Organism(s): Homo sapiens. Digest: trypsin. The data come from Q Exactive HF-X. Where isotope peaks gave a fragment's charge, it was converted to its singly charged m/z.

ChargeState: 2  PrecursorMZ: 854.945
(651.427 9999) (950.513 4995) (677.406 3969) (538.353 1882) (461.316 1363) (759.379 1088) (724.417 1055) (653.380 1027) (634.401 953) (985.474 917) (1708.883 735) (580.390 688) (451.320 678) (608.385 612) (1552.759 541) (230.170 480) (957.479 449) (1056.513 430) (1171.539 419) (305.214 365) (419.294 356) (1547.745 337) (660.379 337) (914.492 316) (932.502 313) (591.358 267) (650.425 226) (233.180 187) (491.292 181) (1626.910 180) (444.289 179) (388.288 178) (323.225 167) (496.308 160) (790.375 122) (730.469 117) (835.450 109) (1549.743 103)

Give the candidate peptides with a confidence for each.
[+304.2071]-RFC[+47.9847]PEADSK[+304.2071] (0.90)

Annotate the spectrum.
- 305.21: whole tag
- 451.32: y(1)
- 461.32: b(1)
- 538.35: y(2)
- 580.39: a(2)
- 591.36: b(2)-NH3
- 608.39: b(2)
- 653.38: y(3)
- 724.42: y(4)
- 759.38: b(3)
- 835.45: y(5)-H2O
- 932.50: y(6)-H2O
- 950.51: y(6)
- 957.48: a(5)
- 985.47: b(5)
- 1056.51: b(6)
- 1171.54: b(7)
- 1708.88: parent

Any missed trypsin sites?
Cleavage did not occur after R1; the total is 1.

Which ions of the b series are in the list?
b1, b2, b3, b5, b6 and b7.

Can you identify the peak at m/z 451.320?
You are looking at y(1) at m/z 451.320, which corresponds to the last residue (K), charge 1+.